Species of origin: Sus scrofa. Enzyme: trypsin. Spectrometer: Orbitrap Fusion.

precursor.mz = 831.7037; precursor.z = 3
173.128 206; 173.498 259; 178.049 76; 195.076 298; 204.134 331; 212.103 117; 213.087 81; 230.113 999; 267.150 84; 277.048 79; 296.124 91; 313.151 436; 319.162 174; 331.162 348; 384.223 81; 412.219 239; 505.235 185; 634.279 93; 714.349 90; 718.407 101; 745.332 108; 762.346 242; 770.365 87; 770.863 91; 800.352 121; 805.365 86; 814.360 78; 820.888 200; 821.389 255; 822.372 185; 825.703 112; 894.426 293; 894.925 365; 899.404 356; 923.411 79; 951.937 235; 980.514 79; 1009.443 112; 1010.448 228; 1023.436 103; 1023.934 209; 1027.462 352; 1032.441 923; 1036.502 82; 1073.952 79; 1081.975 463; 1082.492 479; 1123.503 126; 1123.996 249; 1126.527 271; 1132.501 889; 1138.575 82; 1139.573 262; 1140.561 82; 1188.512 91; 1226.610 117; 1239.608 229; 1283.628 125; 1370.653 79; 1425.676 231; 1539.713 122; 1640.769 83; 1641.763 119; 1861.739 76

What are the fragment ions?
204.134 -> y2, 212.103 -> b2-H2O, 213.087 -> b2-NH3, 230.113 -> b2, 277.048 -> C[+58.0055]D internal, 313.151 -> b3-H2O, 319.162 -> y3, 331.162 -> b3, 412.219 -> b4-H2O, 505.235 -> y4, 634.279 -> y5, 762.346 -> y6, 770.365 -> y13²⁺, 770.863 -> y13²⁺ M+1, 820.888 -> y14²⁺, 821.389 -> y14²⁺ M+1, 825.703 -> precursor-H2O³⁺, 894.426 -> y15²⁺, 894.925 -> y15²⁺ M+1, 899.404 -> y7, 951.937 -> y16²⁺, 1009.443 -> y8-H2O, 1023.436 -> y17-H2O²⁺, 1023.934 -> y17-NH3²⁺, 1027.462 -> y8, 1032.441 -> y17²⁺, 1081.975 -> y18²⁺, 1123.503 -> y19-H2O²⁺, 1123.996 -> y19-NH3²⁺, 1126.527 -> y9, 1132.501 -> y19²⁺, 1239.608 -> y10, 1425.676 -> y12, 1539.713 -> y13, 1640.769 -> y14, 1641.763 -> y14 M+1

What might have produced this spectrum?
TQTVC[+58.0055]DFTNGELVQHQEWDGK [0.99]

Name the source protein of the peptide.
Cytosolic fatty-acid binding proteins domain-containing protein (A0A8D0WWD7), residues 182 to 202; the same sequence is also encoded elsewhere (other genes: 4).

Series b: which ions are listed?
b2 and b3.